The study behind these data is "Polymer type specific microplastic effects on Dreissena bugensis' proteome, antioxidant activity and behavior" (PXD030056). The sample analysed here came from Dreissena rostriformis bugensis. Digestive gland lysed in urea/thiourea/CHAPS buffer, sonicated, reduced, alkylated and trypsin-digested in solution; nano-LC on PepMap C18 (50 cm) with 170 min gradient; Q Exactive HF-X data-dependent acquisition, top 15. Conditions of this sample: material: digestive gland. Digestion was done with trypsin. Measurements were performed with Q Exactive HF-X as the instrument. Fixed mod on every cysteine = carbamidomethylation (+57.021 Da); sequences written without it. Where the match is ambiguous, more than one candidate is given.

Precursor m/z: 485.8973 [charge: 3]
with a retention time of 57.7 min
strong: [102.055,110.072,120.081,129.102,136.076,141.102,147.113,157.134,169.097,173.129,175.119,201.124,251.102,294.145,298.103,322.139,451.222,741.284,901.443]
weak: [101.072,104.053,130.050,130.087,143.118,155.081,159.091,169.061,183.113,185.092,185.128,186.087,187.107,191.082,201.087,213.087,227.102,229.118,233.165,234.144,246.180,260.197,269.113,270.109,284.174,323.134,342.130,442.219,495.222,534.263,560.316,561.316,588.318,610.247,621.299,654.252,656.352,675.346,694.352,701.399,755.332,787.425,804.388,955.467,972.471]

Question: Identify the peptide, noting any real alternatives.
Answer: EGEAPAPEDLYHK, probability 99%

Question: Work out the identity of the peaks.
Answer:
- 102.055: a1
- 110.072: immonium H
- 129.102: y1-H2O
- 130.087: y1-NH3
- 136.076: immonium Y
- 147.113: y1
- 169.061: b2-H2O
- 284.174: y2
- 298.103: b3-H2O
- 342.130: PED internal
- 442.219: y7-H2O^2
- 451.222: y7^2
- 560.316: y4
- 675.346: y5
- 755.332: PEDLYH internal
- 804.388: y6
- 901.443: y7
- 955.467: y8-NH3
- 972.471: y8

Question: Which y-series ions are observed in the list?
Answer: y1, y2, y4, y5, y6, y7 and y8.

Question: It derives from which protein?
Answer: Ig-like domain-containing protein (DPMN_189461, A0A9D4IAU7, Dreissena polymorpha), residues 241 to 253.